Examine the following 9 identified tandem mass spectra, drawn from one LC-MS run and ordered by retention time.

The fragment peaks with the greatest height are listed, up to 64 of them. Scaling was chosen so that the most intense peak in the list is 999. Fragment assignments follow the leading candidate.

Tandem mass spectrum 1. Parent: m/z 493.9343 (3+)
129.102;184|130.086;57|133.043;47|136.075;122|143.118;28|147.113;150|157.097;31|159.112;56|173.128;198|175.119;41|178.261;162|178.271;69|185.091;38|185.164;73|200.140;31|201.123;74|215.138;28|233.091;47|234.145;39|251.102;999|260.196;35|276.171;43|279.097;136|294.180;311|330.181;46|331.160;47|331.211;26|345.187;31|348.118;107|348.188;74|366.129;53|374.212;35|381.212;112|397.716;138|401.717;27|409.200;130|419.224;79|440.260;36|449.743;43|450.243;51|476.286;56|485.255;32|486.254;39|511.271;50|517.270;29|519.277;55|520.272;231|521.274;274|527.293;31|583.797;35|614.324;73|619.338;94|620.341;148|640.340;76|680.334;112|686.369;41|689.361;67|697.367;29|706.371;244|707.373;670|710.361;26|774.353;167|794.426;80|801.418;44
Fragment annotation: 175.119 [y1 +R], 374.212 [y3 +QA], 511.271 [y4 +H], 697.367 [y6 +SV], 794.426 [y7 +P], 397.716 [y7++], 519.277 [y9++ +KD], 583.797 [y10++ +E], 640.340 [y11++ +L], 201.123 [b2 +SI], 686.369 [b6], 173.128 [a2]
Leading candidate: SILEKDPSVHQAR
Confidence: high
Share of listed intensity explained: 13% | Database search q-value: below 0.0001 | Measured neutral mass: 1478.781 Da
Likely also present: DYSVTANSK [z=2] - 147.113 [y1], 234.145 [y2], 279.097 [b2], 348.188 [y3], 366.129 [b3], 419.224 [y4], 520.272 [y5], 619.338 [y6], 706.371 [y7]

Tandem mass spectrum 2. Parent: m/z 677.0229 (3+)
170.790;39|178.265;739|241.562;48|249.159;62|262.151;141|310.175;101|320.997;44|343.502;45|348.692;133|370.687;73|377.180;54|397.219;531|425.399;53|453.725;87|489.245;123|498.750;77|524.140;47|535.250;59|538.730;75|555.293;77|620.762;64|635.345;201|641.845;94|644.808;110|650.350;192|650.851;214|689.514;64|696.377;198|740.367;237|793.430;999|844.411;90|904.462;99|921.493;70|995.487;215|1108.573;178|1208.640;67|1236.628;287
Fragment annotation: 696.377 [y7], 348.692 [y7++], 793.430 [y8 +P], 397.219 [y8++], 921.493 [y9 +Q], 740.367 [b8], 370.687 [b8++], 995.487 [b11 +PSA], 1108.573 [b12 +L], 1236.628 [b13 +Q], 904.462 [y9-NH3], 453.725 [b10-H2O++], 489.245 [b11-H2O++], 1208.640 [a13]
Leading candidate: ARPAGSEAPSALQPPAAGQPR
Confidence: high
Share of listed intensity explained: 55% | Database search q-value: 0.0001 | Measured neutral mass: 2028.047 Da

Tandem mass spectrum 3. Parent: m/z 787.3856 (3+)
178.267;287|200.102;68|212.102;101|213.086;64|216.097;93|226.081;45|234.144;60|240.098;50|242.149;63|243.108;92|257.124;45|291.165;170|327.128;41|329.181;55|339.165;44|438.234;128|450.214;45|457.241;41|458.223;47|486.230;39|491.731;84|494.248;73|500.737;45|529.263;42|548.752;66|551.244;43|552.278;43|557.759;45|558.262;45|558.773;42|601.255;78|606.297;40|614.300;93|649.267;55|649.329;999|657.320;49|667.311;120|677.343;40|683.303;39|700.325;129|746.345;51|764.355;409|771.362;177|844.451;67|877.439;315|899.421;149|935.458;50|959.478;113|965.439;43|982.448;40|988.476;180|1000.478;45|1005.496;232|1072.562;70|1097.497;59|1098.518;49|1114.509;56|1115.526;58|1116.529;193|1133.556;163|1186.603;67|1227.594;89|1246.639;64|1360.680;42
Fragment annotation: 234.144 [y2 +SK], 291.165 [y3 +G], 438.234 [y4 +F], 552.278 [y5 +N], 649.329 [y6 +P], 764.355 [y7 +D], 877.439 [y8 +I], 1005.496 [y9 +Q], 1133.556 [y10 +Q], 1246.639 [y11 +L], 1360.680 [y12 +N], 243.108 [b2 +NQ], 486.230 [b4 +KD], 601.255 [b5 +D], 700.325 [b6 +V], 771.362 [b7 +A], 899.421 [b8 +Q], 450.214 [b8++], 500.737 [b9++ +T], 1114.509 [b10 +N], 557.759 [b10++], 1227.594 [b11 +L], 614.300 [b11++], 746.345 [y7-H2O], 988.476 [y9-NH3], 494.248 [y9-H2O++], 1116.529 [y10-NH3], 558.773 [y10-NH3++], 226.081 [b2-NH3], 683.303 [b6-NH3], 982.448 [b9-H2O], 491.731 [b9-H2O++], 548.752 [b10-H2O++], 1098.518 [b20-H2O++], 200.102 [int(AQ)], 212.102 [int(PN)], 213.086 [int(DP)], 216.097 [int(TN)], 242.149 [int(LQ)], 257.124 [int(QQ)], 327.128 [int(DPN)], 329.181 [int(TNL)], 457.241 [int(QTNL)], 458.223 [int(KDDV)], 558.262 [b10++ isotope]
Leading candidate: NQKDDVAQTNLQQIDPNFGSK
Confidence: very high
Share of listed intensity explained: 79% | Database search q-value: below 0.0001 | Measured neutral mass: 2359.135 Da

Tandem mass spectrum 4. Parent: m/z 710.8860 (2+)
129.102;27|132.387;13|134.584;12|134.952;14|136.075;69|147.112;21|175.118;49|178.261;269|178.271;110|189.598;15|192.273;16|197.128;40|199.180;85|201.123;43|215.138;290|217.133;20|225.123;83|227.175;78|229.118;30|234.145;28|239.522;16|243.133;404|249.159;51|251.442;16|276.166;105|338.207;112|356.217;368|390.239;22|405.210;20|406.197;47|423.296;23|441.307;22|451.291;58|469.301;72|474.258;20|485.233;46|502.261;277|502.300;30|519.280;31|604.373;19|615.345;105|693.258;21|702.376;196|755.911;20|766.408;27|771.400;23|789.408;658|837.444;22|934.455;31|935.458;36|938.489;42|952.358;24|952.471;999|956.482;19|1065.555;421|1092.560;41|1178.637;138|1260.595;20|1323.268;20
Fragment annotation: 175.118 [y1 +R], 276.166 [y2 +T], 405.210 [y3 +E], 502.261 [y4 +P], 615.345 [y5 +L], 702.376 [y6 +S], 789.408 [y7 +S], 952.471 [y8 +Y], 1065.555 [y9 +L], 1178.637 [y10 +L], 243.133 [b2 +EL], 356.217 [b3 +L], 469.301 [b4 +L], 485.233 [y4-NH3], 771.400 [y7-H2O], 934.455 [y8-H2O], 225.123 [b2-H2O], 338.207 [b3-H2O], 451.291 [b4-H2O], 215.138 [a2], 441.307 [a4], 199.180 [int(LL-CO)], 201.123 [int(SL)], 227.175 [int(LL)], 390.239 [int(LLY)], 136.075 [immonium Y], 935.458 [y8-H2O isotope]
Leading candidate: ELLLYSSLPETR
Confidence: very high
Share of listed intensity explained: 81% | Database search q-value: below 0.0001 | Measured neutral mass: 1419.757 Da

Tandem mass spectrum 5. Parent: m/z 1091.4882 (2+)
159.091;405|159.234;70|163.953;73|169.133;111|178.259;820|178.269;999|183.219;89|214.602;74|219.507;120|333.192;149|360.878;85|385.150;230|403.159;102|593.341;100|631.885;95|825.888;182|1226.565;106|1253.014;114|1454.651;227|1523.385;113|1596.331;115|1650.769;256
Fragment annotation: 333.192 [y2 +WK], 593.341 [y4 +LF], 1226.565 [y11], 1454.651 [y13 +NN], 1650.769 [y15 +PV], 825.888 [y15++], 403.159 [b3 +ESW], 385.150 [b3-H2O], 159.091 [immonium W]
Leading candidate: ESWEPVNNGSGTSEDLFWK
Confidence: high
Share of listed intensity explained: 38% | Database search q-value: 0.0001 | Measured neutral mass: 2180.962 Da

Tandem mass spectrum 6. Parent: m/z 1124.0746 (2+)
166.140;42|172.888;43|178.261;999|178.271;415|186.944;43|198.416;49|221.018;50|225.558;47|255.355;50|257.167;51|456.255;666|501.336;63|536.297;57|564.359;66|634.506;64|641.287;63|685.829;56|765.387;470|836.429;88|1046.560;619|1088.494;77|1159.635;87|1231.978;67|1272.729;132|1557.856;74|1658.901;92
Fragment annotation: 456.255 [y4], 765.387 [y7 +PPD], 836.429 [y8 +A], 1046.560 [y10 +PL], 1159.635 [y11 +L], 1272.729 [y12 +L], 1557.856 [y15 +EGV], 1658.901 [y16 +T], 1088.494 [b12]
Leading candidate: C[Carbamidomethyl]VGSGGATEGVLLPLAPPDPSPR
Confidence: high
Share of listed intensity explained: 51% | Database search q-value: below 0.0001 | Measured neutral mass: 2246.135 Da

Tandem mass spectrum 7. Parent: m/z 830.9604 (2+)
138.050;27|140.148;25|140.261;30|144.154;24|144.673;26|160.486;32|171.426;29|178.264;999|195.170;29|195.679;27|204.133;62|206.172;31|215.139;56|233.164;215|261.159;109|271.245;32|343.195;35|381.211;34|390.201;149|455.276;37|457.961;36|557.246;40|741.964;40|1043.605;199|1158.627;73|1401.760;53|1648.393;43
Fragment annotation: 204.133 [y2 +GK], 1043.605 [y11], 261.159 [b2 +LF], 390.201 [b3 +E], 233.164 [a2], 343.195 [int(SGVV)]
Leading candidate: LFEIDPTSGVVSLVGK
Confidence: high
Share of listed intensity explained: 31% | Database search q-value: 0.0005 | Measured neutral mass: 1659.906 Da

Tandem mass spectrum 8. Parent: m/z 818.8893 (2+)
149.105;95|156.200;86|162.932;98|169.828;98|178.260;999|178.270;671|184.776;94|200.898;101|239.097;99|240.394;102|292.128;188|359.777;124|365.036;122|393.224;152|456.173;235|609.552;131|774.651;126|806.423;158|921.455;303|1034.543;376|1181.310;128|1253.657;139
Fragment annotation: 393.224 [y3 +AFR], 806.423 [y6 +IYH], 921.455 [y7 +D], 1034.543 [y8 +L], 456.173 [b4]
Leading candidate: [Gln->pyro-Glu]-QQTDFLDIYHAFR
Confidence: high
Share of listed intensity explained: 26% | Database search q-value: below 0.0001 | Measured neutral mass: 1635.764 Da

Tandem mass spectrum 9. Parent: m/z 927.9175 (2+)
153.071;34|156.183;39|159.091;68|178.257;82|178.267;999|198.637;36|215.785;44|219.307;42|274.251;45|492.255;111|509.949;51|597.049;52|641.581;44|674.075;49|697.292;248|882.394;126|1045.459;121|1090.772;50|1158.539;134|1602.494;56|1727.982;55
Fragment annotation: 492.255 [y4], 882.394 [y7 +C[Carbamidomethyl]VM], 1045.459 [y8 +Y], 1158.539 [y9 +L], 697.292 [b6], 159.091 [immonium W]
Leading candidate: [Gln->pyro-Glu]-QVWDNALYC[Carbamidomethyl]VMGPYR
Confidence: high
Share of listed intensity explained: 32% | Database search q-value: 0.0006 | Measured neutral mass: 1853.820 Da

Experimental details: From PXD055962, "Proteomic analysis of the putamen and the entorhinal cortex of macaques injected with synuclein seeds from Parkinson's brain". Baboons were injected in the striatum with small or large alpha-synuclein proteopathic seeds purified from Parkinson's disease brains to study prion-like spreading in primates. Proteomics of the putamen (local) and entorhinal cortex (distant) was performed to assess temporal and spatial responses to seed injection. The sample: organism: Papio (baboon). Digest: trypsin. These are HCD spectra acquired on Orbitrap Fusion Lumos.